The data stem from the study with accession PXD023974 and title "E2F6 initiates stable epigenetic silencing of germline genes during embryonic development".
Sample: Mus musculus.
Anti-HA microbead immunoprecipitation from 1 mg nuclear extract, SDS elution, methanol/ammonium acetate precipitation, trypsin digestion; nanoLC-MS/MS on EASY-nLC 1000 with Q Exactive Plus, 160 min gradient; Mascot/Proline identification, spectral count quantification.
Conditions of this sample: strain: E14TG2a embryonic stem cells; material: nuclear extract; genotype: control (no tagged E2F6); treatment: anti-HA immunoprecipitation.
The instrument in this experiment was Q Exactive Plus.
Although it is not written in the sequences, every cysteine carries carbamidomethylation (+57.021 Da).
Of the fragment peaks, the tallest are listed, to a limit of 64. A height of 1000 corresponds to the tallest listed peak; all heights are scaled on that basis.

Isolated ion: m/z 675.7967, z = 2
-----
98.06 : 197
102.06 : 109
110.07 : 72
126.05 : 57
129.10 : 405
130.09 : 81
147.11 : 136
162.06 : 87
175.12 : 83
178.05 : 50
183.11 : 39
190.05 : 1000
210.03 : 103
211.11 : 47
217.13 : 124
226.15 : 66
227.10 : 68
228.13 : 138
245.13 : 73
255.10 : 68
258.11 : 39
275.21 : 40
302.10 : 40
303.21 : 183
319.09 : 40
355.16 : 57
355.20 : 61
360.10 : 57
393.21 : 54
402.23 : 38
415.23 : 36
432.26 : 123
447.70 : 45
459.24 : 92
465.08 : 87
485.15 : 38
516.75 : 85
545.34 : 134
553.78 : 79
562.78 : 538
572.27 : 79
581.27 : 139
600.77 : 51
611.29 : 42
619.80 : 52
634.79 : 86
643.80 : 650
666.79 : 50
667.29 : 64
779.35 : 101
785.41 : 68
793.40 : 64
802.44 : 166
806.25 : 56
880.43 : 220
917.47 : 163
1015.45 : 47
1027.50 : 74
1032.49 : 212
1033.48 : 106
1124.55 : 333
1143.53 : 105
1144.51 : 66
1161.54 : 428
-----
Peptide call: [Acetyl]-M[Oxidation]EDDQELERK - 99%
PTMs: acetylation on the N-terminus and oxidation on M1; Theoretical neutral mass: 1349.5769 Da; Share of listed intensity explained: 62%; Taxon: Mus musculus; Neutral mass: 1349.579 Da; Stretches of unproven order: Q5-E6
Annotated peaks:
* 147.11 = y(1)
* 303.21 = y(2)
* 432.26 = y(3)
* 545.34 = y(4)
* 802.44 = y(6)
* 917.47 = y(7)
* 459.24 = y(7) 2+
* 1032.49 = y(8)
* 516.75 = y(8) 2+
* 1161.54 = y(9)
* 581.27 = y(9) 2+
* 190.05 = b(1)
* 319.09 = b(2)
* 806.25 = b(6)
* 129.10 = y(1)-H2O
* 130.09 = y(1)-NH3
* 415.23 = y(3)-NH3
* 785.41 = y(6)-NH3
* 393.21 = y(6)-NH3 2+
* 1143.53 = y(9)-H2O
* 1144.51 = y(9)-NH3
* 572.27 = y(9)-H2O 2+
* 255.10 = b(2)-CH4SO
* 485.15 = b(4)-CH4SO
* 162.06 = a(1)
* 643.80 = precursor-CH4SO 2+
* 666.79 = precursor-H2O 2+
* 258.11 = int(QE)
* 360.10 = int(EDD)
* 102.06 = E immonium
* 667.29 = precursor-H2O 2+ M+1
* 1033.48 = y(8) M+1